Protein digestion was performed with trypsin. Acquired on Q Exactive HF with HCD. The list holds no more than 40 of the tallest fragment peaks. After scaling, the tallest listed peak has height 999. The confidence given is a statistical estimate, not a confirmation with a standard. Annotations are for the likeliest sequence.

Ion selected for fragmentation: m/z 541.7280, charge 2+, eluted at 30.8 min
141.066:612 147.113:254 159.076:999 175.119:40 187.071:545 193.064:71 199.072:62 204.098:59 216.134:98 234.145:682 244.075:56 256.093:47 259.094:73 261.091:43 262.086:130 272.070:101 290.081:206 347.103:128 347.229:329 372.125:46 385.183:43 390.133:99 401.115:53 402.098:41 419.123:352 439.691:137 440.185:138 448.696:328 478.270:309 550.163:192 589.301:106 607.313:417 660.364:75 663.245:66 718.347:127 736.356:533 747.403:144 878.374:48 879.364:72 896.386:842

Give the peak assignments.
y1 +K 147.113
y2 +S 234.145
y3 +L 347.229
y4 +M 478.270
y5 +E 607.313
y6 +E 736.356
y7 +C[+57.0215] 896.386
y7^2+ 448.696
b2 +GE 187.071
b3 +C[+57.0215] 347.103
y2-H2O 216.134
y5-H2O 589.301
y6-H2O 718.347
y7-H2O 878.374
y7-NH3 879.364
y7-H2O^2+ 439.691
y7-NH3^2+ 440.185
a2 159.076
internal EE 259.094
internal EM 261.091
internal EC[+57.0215]-CO 262.086
internal EC[+57.0215]-H2O 272.070
internal EC[+57.0215] 290.081
internal EEM-H2O 372.125
internal EEM 390.133
internal EC[+57.0215]E-H2O 401.115
internal EC[+57.0215]E 419.123
internal C[+57.0215]EEM 550.163

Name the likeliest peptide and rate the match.
- GEC[+57.0215]EEMLSK: 0.99